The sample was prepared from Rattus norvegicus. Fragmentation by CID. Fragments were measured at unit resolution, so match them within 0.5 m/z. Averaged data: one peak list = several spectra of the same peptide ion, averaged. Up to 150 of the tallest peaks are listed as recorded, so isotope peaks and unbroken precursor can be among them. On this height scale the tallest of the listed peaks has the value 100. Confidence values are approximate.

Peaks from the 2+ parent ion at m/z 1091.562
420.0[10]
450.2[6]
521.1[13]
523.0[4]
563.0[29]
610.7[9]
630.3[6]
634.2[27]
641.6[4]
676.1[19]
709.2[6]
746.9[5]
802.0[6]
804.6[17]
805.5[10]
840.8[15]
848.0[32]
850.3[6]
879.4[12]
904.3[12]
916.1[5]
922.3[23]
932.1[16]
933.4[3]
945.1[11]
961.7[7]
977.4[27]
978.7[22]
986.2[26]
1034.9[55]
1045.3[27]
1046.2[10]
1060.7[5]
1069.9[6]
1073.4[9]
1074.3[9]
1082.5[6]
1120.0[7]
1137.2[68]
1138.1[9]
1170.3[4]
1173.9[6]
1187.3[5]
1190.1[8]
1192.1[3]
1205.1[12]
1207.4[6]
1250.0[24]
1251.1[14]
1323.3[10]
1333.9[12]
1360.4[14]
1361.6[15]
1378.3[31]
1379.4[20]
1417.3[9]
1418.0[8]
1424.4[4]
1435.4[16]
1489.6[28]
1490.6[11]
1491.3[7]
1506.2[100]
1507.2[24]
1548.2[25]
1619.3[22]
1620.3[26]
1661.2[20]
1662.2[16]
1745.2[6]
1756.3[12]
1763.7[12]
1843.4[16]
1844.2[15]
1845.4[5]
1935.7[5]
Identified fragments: 1137.2: y10; 1034.9: y18^2; 848.0: y8; 1378.3: y12; 563.0: b5; 977.4: y9; 634.2: y6; 1045.3: b9; 986.2: y17^2; 922.3: y16^2; 1379.4: y12 iso1; 676.1: b6; 932.1: b8; 1435.4: b12; 1360.4: y12-H2O; 521.1: y5; 904.3: a8; 420.0: y4; 1046.2: b9 iso1; 1417.3: b12-H2O; 1138.1: y10 iso1; 1082.5: p-H2O^2; 1187.3: b10-H2O; 523.0: b9^2
Putative peptide: IPQSHIQQIC(cam)ETILTSGEK (0.99)
PTMs: carbamidomethylation on C10
Chemical formula: C93H156N26O32S
Bond coverage: 14 of 18
From protein: Glutathione S-transferase LANCL1 (Lancl1, Q9QX69)
Taxon: Rattus norvegicus
Stretches of unproven order: S4-H5, S16-K19